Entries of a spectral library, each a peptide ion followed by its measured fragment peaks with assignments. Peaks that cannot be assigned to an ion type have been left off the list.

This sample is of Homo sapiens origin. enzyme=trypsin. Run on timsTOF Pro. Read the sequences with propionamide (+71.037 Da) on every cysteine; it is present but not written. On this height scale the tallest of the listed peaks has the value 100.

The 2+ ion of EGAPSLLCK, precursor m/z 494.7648
[260.143:2] internal-LC-28
[288.139:3] internal-LC
[298.178:6] internal-PSL
[321.161:25] y2
[411.260:4] internal-PSLL
[424.182:5] b5-18
[434.245:23] y3
[488.256:3] internal-SLLC
[547.327:29] y4
[555.277:2] b6
[616.347:2] y5-18
[634.359:59] y5
[713.402:6] y6-18
[731.413:100] y6
[802.450:4] y7
[859.477:7] y8
Confidence: 0.99

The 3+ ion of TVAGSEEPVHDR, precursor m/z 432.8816
[312.167:5] y5^2
[346.127:5] internal-SEE
[410.183:7] y3-17
[427.206:18] y3
[509.249:7] y4-17
[526.273:9] y4
[548.755:4] y10^2
[606.304:14] y5-17
[623.328:100] y5
[734.348:3] y6-18
[752.366:22] y6
[881.407:9] y7
[968.450:13] y8
[1025.455:9] y9
Confidence: 0.99